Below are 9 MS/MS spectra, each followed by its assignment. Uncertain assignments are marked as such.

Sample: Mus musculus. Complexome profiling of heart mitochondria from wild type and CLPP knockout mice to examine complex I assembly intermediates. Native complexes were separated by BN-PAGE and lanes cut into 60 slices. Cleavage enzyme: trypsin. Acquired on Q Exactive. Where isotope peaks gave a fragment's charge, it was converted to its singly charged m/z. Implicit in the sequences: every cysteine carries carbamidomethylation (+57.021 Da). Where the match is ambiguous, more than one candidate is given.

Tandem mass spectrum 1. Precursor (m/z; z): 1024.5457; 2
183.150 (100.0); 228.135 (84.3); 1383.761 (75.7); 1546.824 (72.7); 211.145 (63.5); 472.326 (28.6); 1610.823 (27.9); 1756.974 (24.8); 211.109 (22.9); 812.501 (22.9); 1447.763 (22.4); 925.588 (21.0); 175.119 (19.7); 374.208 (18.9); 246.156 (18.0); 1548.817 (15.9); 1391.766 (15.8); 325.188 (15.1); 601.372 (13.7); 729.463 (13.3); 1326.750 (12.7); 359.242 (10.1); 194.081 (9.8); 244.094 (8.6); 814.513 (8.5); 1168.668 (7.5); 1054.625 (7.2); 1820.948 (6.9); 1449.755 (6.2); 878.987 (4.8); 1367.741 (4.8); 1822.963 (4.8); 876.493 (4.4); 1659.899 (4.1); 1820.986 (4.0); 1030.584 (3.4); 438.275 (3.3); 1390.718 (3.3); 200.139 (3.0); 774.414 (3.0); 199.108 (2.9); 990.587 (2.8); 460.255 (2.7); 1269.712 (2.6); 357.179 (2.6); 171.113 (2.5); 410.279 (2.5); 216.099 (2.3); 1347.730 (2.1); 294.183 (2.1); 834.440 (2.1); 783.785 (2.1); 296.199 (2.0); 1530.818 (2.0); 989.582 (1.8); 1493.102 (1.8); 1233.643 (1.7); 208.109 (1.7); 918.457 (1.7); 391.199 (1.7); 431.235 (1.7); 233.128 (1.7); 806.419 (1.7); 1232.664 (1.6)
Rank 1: VQPIYGGTNEIM[Oxidation]KELIAR
Certainty: 99%
Elemental formula: C90H150N24O28S; Error: -0.2 ppm; Bonds covered: 14 of 17
Ion assignments: 175.119 [y1]; 200.139 [a2]; 211.109 [b2-NH3]; 216.099 [internal-GGT]; 228.135 [b2]; 246.156 [y2]; 325.188 [b3]; 357.179 [internal-NEI]; 359.242 [y3]; 374.208 [internal-PIY]; 391.199 [internal-IYGG]; 410.279 [a4]; 438.275 [b4]; 472.326 [y4]; 601.372 [y5]; 729.463 [y6]; 812.501 [y7-CH4SO]; 876.493 [y7]; 925.588 [y8-CH4SO]; 989.582 [y8]; 1054.625 [y9-CH4SO]; 1168.668 [y10-CH4SO]; 1232.664 [y10]; 1269.712 [y11-CH4SO]; 1383.761 [y13-CH4SO]; 1390.718 [y12]; 1447.763 [y13]; 1546.824 [y14-CH4SO]; 1610.823 [y14]; 1659.899 [y15-CH4SO]; 1820.948 [y16]

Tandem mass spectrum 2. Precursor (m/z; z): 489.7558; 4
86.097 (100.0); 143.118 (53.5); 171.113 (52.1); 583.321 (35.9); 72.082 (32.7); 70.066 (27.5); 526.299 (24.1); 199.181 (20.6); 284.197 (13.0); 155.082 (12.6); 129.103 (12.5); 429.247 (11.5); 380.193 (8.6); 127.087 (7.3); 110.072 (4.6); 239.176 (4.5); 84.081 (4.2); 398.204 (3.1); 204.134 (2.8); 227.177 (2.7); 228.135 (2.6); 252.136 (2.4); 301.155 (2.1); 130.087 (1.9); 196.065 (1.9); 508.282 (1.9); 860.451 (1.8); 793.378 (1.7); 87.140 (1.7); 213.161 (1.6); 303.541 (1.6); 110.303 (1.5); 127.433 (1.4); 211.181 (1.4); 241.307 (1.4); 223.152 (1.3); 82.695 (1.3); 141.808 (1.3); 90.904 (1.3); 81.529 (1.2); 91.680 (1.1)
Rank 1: KKFQTNYASTTHLMTGK
Certainty: 60%
Competing matches: anything else [40%]
Ion assignments: 84.081 [K-NH3 immonium]; 86.097 [L/I immonium]; 110.072 [H immonium]; 129.103 [b2^2]; 130.087 [y1-NH3]; 204.134 [y2]

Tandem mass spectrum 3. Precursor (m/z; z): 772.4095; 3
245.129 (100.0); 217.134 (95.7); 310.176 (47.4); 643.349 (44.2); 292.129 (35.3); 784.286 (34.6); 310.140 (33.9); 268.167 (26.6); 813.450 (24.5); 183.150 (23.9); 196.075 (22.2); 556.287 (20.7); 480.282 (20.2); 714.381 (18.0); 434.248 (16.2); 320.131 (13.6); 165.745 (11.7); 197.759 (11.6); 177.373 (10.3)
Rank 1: ETPFVPIGMAGFAAIVAYGLYK
Certainty: 60%
Competing matches: anything else [40%]
Ion assignments: 268.167 [internal-PIG]; 292.129 [internal-AYG]; 310.140 [b3-H2O]; 310.176 [y2]; 480.282 [y4]; 643.349 [y5]; 714.381 [y6]; 813.450 [y7]

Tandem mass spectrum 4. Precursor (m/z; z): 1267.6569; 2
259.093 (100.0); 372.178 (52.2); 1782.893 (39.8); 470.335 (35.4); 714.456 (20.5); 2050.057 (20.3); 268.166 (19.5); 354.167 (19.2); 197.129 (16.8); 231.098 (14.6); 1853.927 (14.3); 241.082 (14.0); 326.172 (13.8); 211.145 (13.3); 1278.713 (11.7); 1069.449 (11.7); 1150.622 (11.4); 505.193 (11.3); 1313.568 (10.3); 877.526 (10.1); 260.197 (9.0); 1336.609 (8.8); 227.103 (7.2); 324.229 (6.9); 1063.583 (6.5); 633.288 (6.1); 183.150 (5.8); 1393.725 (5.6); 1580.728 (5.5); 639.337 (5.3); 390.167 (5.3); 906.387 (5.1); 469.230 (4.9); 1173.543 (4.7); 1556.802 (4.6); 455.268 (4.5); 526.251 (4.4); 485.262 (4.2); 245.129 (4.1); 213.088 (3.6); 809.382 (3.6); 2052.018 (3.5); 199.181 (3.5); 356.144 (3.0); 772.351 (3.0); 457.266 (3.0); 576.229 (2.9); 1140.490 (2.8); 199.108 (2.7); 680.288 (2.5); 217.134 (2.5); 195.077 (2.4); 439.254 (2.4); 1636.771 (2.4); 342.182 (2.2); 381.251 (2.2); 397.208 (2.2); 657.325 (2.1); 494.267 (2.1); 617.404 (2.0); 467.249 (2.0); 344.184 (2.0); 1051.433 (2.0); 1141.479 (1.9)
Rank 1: EEIIPVAPEYDKSGEYPFPLIK
Certainty: 99%
Elemental formula: C120H180N24O36; Error: +0.0 ppm; Bonds covered: 14 of 21
Ion assignments: 183.150 [internal-IP-CO]; 197.129 [internal-PV]; 199.108 [internal-PE-CO]; 211.145 [internal-IP]; 217.134 [internal-PF-CO]; 227.103 [internal-PE]; 231.098 [a2]; 241.082 [b2-H2O]; 245.129 [internal-PF]; 259.093 [b2]; 260.197 [y2]; 268.166 [internal-PVA]; 324.229 [internal-IIP]; 342.182 [internal-PFP]; 344.184 [a3]; 354.167 [b3-H2O]; 372.178 [b3]; 381.251 [internal-IPVA]; 390.167 [internal-PEY]; 397.208 [internal-VAPE]; 455.268 [internal-PFPL]; 457.266 [a4]; 467.249 [b4-H2O]; 470.335 [y4]; 485.262 [b4]; 505.193 [internal-PEYD]; 617.404 [y5]; 633.288 [internal-PEYDK]; 657.325 [internal-PVAPEY]; 714.456 [y6]; 877.526 [y7]; 1063.583 [y9]; 1150.622 [y10]; 1278.713 [y11]; 1556.802 [y13]; 1782.893 [y15]; 1853.927 [y16]; 2050.057 [y18]

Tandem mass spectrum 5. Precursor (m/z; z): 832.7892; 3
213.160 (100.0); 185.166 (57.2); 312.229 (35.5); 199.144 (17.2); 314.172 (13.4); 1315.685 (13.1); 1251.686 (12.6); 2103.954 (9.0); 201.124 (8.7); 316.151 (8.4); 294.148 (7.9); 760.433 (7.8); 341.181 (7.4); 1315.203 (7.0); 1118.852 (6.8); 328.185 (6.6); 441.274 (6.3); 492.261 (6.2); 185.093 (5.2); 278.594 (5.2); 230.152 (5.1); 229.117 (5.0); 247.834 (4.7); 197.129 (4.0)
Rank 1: LVVVDISPVGTTPGSHIGAFIAAM[Oxidation]K
Certainty: 60%
Competing matches: anything else [40%]
Ion assignments: 185.093 [internal-SP]; 185.166 [a2]; 197.129 [internal-PV]; 199.144 [internal-VV]; 201.124 [internal-IS]; 213.160 [b2]; 229.117 [internal-DI]; 230.152 [y2-CH4SO]; 294.148 [y2]; 312.229 [b3]; 314.172 [internal-VVD]; 316.151 [internal-DIS]; 328.185 [internal-VDI]; 341.181 [internal-SPVG]; 760.433 [y8-CH4SO]; 1251.686 [y13-CH4SO]; 1315.685 [y13]

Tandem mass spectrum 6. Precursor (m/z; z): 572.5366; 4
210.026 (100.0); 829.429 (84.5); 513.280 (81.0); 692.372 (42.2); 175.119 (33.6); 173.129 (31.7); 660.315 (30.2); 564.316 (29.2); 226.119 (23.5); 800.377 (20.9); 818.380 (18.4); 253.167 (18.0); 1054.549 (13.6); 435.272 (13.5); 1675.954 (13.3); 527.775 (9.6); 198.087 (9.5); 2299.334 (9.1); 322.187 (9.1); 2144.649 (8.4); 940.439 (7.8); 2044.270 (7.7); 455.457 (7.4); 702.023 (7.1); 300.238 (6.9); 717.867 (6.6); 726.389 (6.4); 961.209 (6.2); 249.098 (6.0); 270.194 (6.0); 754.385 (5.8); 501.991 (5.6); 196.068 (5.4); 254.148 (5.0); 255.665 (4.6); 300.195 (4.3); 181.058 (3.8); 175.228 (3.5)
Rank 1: IRENM[Oxidation]ASLQSSPQHQELFR
Certainty: 99%
Elemental formula: C96H155N31O32S; Error: -0.1 ppm; Bonds covered: 11 of 18
Ion assignments: 175.119 [y1]; 226.119 [internal-PQ]; 253.167 [b2-NH3]; 270.194 [b2]; 322.187 [y2]; 435.272 [y3]; 513.280 [b4]; 527.775 [y8^2]; 564.316 [y4]; 660.315 [b5]; 692.372 [y5]; 754.385 [b7-CH4SO]; 800.377 [b7-H2O]; 818.380 [b7]; 829.429 [y6]; 1054.549 [y8]

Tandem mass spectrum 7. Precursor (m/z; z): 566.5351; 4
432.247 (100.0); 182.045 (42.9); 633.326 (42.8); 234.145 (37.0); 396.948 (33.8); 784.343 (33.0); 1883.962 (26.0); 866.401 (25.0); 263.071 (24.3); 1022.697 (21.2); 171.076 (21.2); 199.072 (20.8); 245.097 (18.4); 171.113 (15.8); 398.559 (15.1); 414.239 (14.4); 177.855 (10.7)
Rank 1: DM[Oxidation]ASFHERPIVFALSNPTSK
Certainty: 60%
Competing matches: anything else [40%]
Ion assignments: 199.072 [b2-CH4SO]; 234.145 [y2]; 263.071 [b2]; 414.239 [y4-H2O]; 432.247 [y4]; 633.326 [y6]

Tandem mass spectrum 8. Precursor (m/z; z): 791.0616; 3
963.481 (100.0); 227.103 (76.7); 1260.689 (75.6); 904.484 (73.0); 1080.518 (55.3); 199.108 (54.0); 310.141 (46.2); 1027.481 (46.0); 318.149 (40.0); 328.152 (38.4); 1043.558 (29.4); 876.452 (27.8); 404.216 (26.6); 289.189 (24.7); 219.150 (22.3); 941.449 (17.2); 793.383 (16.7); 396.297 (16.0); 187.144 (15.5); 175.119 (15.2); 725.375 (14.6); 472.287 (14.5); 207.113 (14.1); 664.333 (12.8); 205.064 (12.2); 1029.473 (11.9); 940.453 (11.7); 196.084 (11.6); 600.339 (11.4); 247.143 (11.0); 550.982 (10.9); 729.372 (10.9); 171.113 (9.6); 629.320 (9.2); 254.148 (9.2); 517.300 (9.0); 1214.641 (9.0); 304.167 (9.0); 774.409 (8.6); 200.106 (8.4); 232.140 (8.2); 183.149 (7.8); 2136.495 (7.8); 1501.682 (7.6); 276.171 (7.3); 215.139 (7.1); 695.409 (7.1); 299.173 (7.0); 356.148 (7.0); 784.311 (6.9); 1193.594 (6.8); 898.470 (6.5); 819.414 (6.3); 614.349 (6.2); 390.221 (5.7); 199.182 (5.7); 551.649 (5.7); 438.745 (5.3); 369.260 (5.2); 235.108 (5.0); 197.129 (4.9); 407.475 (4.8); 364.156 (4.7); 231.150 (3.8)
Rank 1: FKKEEEIPETISFEM[Oxidation]LDAAK
Certainty: 90%
Elemental formula: C106H167N23O36S; Error: -1.5 ppm; Bonds covered: 9 of 19
Ion assignments: 276.171 [b2]; 289.189 [y3]; 404.216 [y4]; 517.300 [y5]; 600.339 [y6-CH4SO]; 664.333 [y6]; 793.383 [y7]; 876.452 [y8-CH4SO]; 904.484 [b7]; 940.453 [y8]; 963.481 [y9-CH4SO]; 1027.481 [y9]

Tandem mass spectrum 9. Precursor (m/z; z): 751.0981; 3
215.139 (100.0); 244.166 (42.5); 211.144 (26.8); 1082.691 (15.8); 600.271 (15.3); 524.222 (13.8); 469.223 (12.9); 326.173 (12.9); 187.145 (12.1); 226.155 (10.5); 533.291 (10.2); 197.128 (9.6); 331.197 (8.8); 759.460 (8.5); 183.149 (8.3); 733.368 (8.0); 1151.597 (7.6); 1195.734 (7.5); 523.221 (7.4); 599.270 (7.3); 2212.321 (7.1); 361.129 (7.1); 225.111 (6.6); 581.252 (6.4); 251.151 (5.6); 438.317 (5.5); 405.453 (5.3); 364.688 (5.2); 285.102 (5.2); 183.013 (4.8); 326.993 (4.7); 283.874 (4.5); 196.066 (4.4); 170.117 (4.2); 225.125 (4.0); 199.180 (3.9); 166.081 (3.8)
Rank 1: ELTLM[Oxidation]ALHMIPLILLTTSPK
Certainty: 50%
Competing matches: ELTLMALHM[Oxidation]IPLILLTTSPK [35%]
Localization is not certain.
Ion assignments for the leading candidate: 183.149 [internal-IP-CO]; 211.144 [internal-IP]; 215.139 [a2]; 225.125 [b2-H2O]; 226.155 [y2-H2O]; 244.166 [y2]; 251.151 [internal-LH]; 326.173 [b3-H2O]; 331.197 [y3]; 469.223 [internal-M[Oxidation]ALH]; 533.291 [y5]; 759.460 [y7]; 1082.691 [y10]; 1151.597 [b10-H2O]